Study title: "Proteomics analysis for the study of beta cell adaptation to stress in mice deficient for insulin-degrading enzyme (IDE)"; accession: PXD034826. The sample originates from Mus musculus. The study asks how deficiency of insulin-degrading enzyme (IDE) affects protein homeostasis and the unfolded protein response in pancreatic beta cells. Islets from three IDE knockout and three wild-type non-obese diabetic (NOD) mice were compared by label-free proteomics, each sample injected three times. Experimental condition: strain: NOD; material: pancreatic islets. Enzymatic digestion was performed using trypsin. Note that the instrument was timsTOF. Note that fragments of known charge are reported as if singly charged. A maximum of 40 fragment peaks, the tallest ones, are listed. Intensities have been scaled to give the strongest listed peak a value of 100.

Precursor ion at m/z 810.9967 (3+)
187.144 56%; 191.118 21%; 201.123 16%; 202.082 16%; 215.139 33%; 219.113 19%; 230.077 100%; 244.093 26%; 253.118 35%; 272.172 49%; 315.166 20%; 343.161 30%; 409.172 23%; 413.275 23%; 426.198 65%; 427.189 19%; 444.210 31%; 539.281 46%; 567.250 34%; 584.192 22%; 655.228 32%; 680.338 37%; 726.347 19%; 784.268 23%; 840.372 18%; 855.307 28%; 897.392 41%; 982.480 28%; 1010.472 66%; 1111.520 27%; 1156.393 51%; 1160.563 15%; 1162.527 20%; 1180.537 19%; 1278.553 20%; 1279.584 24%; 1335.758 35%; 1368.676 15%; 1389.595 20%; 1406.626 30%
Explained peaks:
584.192 → y6
655.228 → y7 +A
784.268 → y8 +E
855.307 → y9 +A
1156.393 → y12 +GDE
230.077 → b2 +DN
343.161 → b3 +L
444.210 → b4 +T
426.198 → b4-18
539.281 → b5-18
726.347 → b6-17
202.082 → a2
315.166 → a3
187.144 → int(LT-28)
215.139 → int(LT)
244.093 → int(GEG)
Proposed sequence: DNLTLWTSDTQGDEAEAGEGGEN, carrying a sodium ion in place of a proton (+21.982 Da) at an undetermined site (prob. 40%) or other (prob. 60%)
Measured neutral mass: 2429.968 Da